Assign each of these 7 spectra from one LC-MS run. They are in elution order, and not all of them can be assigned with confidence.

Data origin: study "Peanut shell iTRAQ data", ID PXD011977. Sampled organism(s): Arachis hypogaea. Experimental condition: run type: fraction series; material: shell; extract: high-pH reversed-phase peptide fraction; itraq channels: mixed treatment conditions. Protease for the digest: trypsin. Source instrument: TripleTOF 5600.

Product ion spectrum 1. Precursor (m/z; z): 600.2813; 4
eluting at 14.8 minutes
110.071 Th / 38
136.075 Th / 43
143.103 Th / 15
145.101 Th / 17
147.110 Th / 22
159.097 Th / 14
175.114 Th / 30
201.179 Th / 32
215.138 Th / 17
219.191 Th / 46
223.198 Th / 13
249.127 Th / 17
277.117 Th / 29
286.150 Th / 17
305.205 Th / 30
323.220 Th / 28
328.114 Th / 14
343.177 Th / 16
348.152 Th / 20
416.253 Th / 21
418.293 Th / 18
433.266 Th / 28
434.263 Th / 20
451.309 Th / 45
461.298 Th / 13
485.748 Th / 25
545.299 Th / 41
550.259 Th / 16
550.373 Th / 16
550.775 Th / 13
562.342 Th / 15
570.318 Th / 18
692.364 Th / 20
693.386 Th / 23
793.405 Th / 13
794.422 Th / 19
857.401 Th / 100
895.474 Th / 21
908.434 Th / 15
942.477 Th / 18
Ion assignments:
m/z 175.114: y1 +R
m/z 416.253: y3 +IQ
m/z 545.299: y4 +E
m/z 692.364: y5 +F
m/z 793.405: y6 +T
m/z 908.434: y7 +D
m/z 433.266: b1 +[iTRAQ8plex]-Q
m/z 570.318: b2 +H
m/z 343.177: b3(2+) +N[Deamidated]
m/z 857.401: b5 +GD
m/z 485.748: b6(2+) +I
m/z 550.259: b7(2+) +E
m/z 286.150: y2-NH3
m/z 110.071: imm H
Assignment: [iTRAQ8plex]-QHN[Deamidated]GDIEESSSDTFEIQR isolated at M+1
Reliability: 90%

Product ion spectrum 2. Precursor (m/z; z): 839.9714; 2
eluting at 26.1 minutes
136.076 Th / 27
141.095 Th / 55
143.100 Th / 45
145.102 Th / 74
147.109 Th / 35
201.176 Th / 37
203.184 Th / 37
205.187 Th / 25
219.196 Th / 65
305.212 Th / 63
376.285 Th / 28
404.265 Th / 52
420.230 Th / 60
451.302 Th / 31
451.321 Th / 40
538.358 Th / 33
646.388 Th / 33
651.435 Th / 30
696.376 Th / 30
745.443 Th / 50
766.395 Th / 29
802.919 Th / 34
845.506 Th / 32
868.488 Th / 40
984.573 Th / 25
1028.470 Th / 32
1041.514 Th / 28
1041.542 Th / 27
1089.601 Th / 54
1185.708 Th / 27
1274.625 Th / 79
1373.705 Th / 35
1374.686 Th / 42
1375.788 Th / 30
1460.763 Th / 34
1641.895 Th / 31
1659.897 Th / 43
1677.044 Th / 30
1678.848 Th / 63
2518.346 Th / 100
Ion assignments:
m/z 451.321: y1 +K[iTRAQ8plex]
m/z 538.358: y2 +S
m/z 651.435: y3 +L
m/z 984.573: y6 +AFD
m/z 305.212: tag ion
Assignment: [iTRAQ8plex]-NQFAFDLSK[iTRAQ8plex] isolated at M+1
Reliability: 45%
Alternative assignments: [iTRAQ8plex]-N[Deamidated]QFAFDLSK[iTRAQ8plex] - 10%; [iTRAQ8plex]-NQ[Deamidated]FAFDLSK[iTRAQ8plex] - 10%

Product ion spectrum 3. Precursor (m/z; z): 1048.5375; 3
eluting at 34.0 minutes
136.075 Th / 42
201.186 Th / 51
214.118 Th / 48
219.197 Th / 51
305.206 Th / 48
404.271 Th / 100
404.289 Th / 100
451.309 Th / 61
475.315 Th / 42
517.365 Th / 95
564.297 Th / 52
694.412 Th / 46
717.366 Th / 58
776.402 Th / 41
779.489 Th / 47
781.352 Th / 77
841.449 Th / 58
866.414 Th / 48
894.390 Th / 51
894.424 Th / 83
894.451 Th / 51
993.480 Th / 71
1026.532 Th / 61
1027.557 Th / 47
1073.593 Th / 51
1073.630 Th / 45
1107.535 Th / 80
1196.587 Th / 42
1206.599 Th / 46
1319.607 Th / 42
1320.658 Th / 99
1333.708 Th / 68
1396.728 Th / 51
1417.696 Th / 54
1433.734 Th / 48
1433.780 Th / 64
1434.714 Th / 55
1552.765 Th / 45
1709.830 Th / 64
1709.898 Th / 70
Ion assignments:
m/z 694.412: y4
m/z 1026.532: y8
m/z 1396.728: y12
m/z 1709.898: y15 +PTN[Deamidated]
m/z 564.297: b3 +[iTRAQ8plex]-GSD
m/z 781.352: b5 +C[Carbamidomethyl]G
m/z 894.424: b6 +I
m/z 993.480: b7 +V
m/z 1107.535: b8 +N
m/z 1206.599: b9 +V
m/z 1320.658: b10 +N
m/z 1433.734: b11 +I
Assignment: [iTRAQ8plex]-GSDC[Carbamidomethyl]GIVNVNIPTN[Deamidated]GAEIGGAFGGEK[iTRAQ8plex] isolated at M+1
Reliability: 65%
Alternative assignments: [iTRAQ8plex]-GSDC[Carbamidomethyl]GIVNVNIPTNGAEIGGAFGGEK[iTRAQ8plex] isolated at M+2 - 25%

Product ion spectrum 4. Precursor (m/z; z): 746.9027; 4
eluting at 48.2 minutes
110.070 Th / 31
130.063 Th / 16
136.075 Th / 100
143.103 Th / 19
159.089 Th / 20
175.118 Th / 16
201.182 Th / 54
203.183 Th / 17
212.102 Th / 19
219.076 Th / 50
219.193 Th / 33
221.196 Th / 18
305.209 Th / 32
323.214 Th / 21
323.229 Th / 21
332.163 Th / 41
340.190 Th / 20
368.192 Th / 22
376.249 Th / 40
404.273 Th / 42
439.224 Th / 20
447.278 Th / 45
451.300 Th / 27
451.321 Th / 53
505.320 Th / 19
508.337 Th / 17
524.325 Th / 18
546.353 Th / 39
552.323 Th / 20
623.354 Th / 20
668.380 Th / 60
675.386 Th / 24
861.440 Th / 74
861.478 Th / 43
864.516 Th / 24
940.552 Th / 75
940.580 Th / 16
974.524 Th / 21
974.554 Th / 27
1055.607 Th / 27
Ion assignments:
m/z 451.321: y1 +K[iTRAQ8plex]
m/z 508.337: y2 +G
m/z 623.354: y3 +N[Deamidated]
m/z 505.320: b2 +[iTRAQ8plex]-SL
m/z 668.380: b3 +Y
m/z 864.516: b5 +PV
m/z 368.192: y4-NH3(2+)
m/z 136.075: imm Y
m/z 305.209: tag ion
Assignment: [iTRAQ8plex]-SLYPVLLSN[Deamidated]GNLLEEGDLEN[Deamidated]GK[iTRAQ8plex]
Reliability: 55%
Alternative assignments: [iTRAQ8plex]-SLYPVLLSNGN[Deamidated]LLEEGDLEN[Deamidated]GK[iTRAQ8plex] - 5%

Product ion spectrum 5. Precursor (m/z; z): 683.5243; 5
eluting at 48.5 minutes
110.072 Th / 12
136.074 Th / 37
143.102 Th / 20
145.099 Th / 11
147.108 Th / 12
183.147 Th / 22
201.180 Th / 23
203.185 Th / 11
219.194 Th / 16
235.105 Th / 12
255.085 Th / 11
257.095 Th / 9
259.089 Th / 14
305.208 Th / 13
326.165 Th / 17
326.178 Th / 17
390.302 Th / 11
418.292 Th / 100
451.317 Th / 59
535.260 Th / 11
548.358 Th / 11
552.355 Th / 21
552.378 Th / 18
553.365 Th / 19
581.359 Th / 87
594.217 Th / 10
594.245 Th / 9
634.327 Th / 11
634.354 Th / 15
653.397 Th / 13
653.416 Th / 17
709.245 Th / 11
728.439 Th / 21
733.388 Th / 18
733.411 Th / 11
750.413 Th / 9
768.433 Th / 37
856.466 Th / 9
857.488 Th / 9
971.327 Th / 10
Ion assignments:
m/z 451.317: y1 +K[iTRAQ8plex]
m/z 552.355: y2 +T
m/z 653.416: y3 +T
m/z 768.433: y4 +D
m/z 418.292: b1 +[iTRAQ8plex]-L
m/z 581.359: b2 +Y
m/z 728.439: b3 +F
m/z 390.302: a1
m/z 553.365: a2
m/z 594.217: internal-PDHED
m/z 110.072: imm H
m/z 136.074: imm Y
Assignment: [iTRAQ8plex]-LYFQTMDPDHEDNFDFDPLDTTK[iTRAQ8plex] isolated at M+1
Reliability: 45%
Alternative assignments: [iTRAQ8plex]-LYFQTMDPDHEDN[Deamidated]FDFDPLDTTK[iTRAQ8plex] - 35%; [iTRAQ8plex]-LYFQ[Deamidated]TMDPDHEDNFDFDPLDTTK[iTRAQ8plex] - 5%

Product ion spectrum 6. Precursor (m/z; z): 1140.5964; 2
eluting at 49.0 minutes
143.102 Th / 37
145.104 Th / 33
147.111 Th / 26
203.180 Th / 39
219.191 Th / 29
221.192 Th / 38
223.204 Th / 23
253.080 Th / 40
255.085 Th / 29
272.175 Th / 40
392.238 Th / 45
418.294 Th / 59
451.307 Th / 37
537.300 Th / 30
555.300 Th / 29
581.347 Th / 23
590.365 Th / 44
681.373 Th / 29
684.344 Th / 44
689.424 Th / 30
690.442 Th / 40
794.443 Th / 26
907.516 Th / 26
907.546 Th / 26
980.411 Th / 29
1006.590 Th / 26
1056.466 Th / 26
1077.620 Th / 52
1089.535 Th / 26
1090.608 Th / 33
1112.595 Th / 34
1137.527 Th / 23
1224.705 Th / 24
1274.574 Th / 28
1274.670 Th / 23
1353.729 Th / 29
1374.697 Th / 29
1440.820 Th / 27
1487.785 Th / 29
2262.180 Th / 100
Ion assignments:
m/z 272.175: y2 +PR
m/z 681.373: y7
m/z 794.443: y8 +L
m/z 907.546: y9 +L
m/z 1006.590: y10 +V
m/z 1077.620: y11 +A
m/z 1224.705: y12 +F
m/z 1353.729: y13 +E
m/z 392.238: b1 +[iTRAQ8plex]-S
m/z 555.300: b2 +Y
m/z 684.344: b3 +E
m/z 1056.466: b6 +NEE
m/z 1274.574: b8 +FA
m/z 537.300: b2-H2O
Assignment: [iTRAQ8plex]-SYENEEFAVLLGN[Ammonia-loss]GVVPR
Reliability: 70%

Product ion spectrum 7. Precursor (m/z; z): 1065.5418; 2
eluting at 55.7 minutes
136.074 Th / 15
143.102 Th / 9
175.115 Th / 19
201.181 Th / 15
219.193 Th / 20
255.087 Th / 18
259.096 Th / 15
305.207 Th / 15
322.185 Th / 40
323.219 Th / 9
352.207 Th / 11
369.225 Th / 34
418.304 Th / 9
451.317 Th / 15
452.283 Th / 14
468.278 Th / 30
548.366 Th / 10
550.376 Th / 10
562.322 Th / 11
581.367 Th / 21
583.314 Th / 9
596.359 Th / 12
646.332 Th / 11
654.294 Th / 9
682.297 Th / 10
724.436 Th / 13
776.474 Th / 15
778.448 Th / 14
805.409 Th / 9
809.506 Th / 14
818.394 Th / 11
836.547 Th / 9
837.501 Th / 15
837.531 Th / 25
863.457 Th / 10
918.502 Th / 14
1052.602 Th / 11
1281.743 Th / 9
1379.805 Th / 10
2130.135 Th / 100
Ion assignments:
m/z 322.185: y2 +FR
m/z 418.304: b1 +[iTRAQ8plex]-I
m/z 805.409: b4 +EEE
m/z 918.502: b5 +L
m/z 136.074: imm Y
Assignment: [iTRAQ8plex]-IEEELGSVAVYAGAN[Deamidated]FR
Reliability: 50%
Alternative assignments: [iTRAQ8plex]-LRC[Carbamidomethyl]TQELPSSC[Carbamidomethyl]YRR - 10%